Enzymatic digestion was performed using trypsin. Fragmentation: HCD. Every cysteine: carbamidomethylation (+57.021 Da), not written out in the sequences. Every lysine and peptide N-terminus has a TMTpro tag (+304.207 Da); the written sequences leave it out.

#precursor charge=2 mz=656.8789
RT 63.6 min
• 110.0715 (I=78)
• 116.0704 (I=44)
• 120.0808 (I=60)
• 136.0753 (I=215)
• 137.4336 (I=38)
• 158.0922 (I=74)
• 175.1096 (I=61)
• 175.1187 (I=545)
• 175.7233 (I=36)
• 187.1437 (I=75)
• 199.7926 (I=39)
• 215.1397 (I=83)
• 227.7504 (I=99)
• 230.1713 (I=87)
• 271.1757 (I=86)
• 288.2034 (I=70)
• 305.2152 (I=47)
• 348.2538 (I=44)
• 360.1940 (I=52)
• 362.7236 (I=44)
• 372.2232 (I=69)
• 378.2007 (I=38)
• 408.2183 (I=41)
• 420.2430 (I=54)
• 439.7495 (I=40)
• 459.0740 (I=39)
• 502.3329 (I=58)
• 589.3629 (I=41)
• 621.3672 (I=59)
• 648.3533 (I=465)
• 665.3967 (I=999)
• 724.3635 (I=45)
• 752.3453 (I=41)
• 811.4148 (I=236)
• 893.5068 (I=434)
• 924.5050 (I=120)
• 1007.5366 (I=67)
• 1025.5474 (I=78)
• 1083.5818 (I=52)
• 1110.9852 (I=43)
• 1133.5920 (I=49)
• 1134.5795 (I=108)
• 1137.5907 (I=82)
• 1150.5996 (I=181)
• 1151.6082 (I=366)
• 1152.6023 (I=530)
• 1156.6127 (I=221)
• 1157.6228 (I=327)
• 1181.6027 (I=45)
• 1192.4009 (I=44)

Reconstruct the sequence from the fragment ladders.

Precursor: m/z 656.8789; charge: 2+; neutral mass: 1311.743 Da.

Reading from the C-terminal end, the y series starts at water plus a proton (19.018):
y1 175.1187: +156.1009 = R
y2 288.2034: +113.0847 = L/I
y4 502.3329: +214.1295 = possibly L/I + T (order not shown)
y5 665.3967: +163.0638 = Y
y7 893.5068: +228.1101 = possibly D + L/I, or E + V, or M + P (order not shown)
From the last y ion to the whole peptide (MH+): 419.24 = D with the terminal +304.21

b ladder from the N-terminus, baseline proton = 1.007:
b1 420.2430: +419.2357 = D with the terminal +304.21
b3 648.3533: +228.1103 = possibly D + L/I, or E + V, or M + P (order not shown)
b4 811.4148: +163.0615 = Y
b5 924.5050: +113.0902 = L/I
b6 1025.5474: +101.0424 = T
MH+ minus water minus the last b ion: 269.19 = possibly L/I + R (order not shown)

These singly charged ions give only part of the sequence: D(228.1103 Da)YLTLR. Leu and Ile weigh the same, so both are written L.

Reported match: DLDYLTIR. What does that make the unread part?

228.1103: LD, 228.111 by calculation
Calculated mass 1311.736 Da; observed 1311.743 Da.

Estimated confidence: 99%
Annotated peaks: 136.0753 [imm(Y)], 158.0922 [y1-NH3], 175.1187 [y1], 187.1437 [internal LT-CO], 215.1397 [internal LT], 271.1757 [y2-NH3], 288.2034 [y2], 305.2152 [whole tag], 360.1940 [internal YLT-H2O], 372.2232 [y3-NH3], 378.2007 [internal YLT], 420.2430 [b1], 502.3329 [y4], 648.3533 [b3], 665.3967 [y5], 811.4148 [b4], 893.5068 [y7], 924.5050 [b5], 1007.5366 [b6-H2O], 1025.5474 [b6]